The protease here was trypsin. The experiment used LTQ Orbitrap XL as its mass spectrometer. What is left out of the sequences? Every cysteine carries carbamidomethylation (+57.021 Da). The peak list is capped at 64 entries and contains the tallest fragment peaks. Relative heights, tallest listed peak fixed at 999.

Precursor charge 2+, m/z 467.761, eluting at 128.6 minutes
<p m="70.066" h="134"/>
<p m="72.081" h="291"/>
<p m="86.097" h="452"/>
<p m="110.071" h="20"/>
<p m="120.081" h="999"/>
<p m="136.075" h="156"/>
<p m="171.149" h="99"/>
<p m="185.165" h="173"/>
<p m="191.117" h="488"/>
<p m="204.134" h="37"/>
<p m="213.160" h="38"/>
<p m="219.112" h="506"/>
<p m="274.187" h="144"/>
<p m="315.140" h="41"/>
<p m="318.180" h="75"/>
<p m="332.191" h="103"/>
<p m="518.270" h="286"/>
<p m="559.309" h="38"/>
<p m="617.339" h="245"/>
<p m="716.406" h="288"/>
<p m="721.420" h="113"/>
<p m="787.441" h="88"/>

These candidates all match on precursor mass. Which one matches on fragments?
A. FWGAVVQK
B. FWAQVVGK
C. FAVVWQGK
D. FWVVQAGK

Choice C, FAVVWQGK.

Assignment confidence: 99%
Assignments:
72.081 Imm-V
120.081 Imm-F
191.117 a(2)
204.134 y(2)
219.112 b(2)
318.180 b(3)
332.191 y(3)
518.270 y(4)
617.339 y(5)
716.406 y(6)
787.441 y(7)